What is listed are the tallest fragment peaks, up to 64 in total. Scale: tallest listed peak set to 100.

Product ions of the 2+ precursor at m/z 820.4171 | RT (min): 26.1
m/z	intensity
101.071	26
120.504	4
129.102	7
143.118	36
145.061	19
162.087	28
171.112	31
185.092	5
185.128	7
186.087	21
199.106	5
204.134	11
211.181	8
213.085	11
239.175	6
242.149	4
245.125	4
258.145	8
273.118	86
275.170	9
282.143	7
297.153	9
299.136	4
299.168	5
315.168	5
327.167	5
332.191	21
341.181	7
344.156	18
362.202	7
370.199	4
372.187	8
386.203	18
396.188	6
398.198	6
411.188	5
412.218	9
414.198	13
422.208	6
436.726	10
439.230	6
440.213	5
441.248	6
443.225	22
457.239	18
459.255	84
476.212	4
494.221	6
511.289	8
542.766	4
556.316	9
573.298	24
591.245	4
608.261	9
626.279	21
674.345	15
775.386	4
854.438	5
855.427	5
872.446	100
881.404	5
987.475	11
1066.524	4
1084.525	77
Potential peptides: {"AVSGQLPDPTTNPSAGK": "very high"}
PTMs: none
Molecular formula: C69H114N20O26
Theoretical neutral mass: 1638.8213 Da
Precursor error: -1.0 ppm
Cleavages seen: 14 of 16
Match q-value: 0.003
Protein's organism: Homo sapiens
Cleavage: one end was not made by the enzyme
Residues whose order the peaks leave open: A1-V2, G16-K17
Assigned peaks:
101.071	26	immonium Q
120.504	4	?
129.102	7	y1-H2O
143.118	36	a2
145.061	19	int. SG
162.087	28	?
171.112	31	b2
185.092	5	int. PS
185.128	7	?
186.087	21	int. GQ
199.106	5	int. PT
204.134	11	y2
211.181	8	?
213.085	11	int. PD
239.175	6	?
242.149	4	int. QL
245.125	4	?
258.145	8	b3
273.118	86	int. SGQ
275.170	9	y3
282.143	7	?
297.153	9	b4-H2O
299.136	4	int. NPS
299.168	5	int. GQL
315.168	5	b4
327.167	5	?
332.191	21	?
341.181	7	?
344.156	18	?
362.202	7	y4
370.199	4	?
372.187	8	int. VSGQ
386.203	18	int. SGQL
396.188	6	?
398.198	6	?
411.188	5	int. PDPT
412.218	9	?
414.198	13	int. PTTN
422.208	6	?
436.726	10	y9++
439.230	6	?
440.213	5	?
441.248	6	y5-H2O
443.225	22	b5
457.239	18	?
459.255	84	y5
476.212	4	?
494.221	6	?
511.289	8	?
542.766	4	y11++
556.316	9	?
573.298	24	y6
591.245	4	?
608.261	9	?
626.279	21	int. PDPTTN
674.345	15	y7
775.386	4	y8
854.438	5	y9-H2O
855.427	5	y9-NH3
872.446	100	y9
881.404	5	?
987.475	11	y10
1066.524	4	y11-H2O
1084.525	77	y11

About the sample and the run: Sample origin: Homo sapiens. Enzymatic digestion was performed using trypsin. Setup: LTQ Orbitrap Velos, HCD.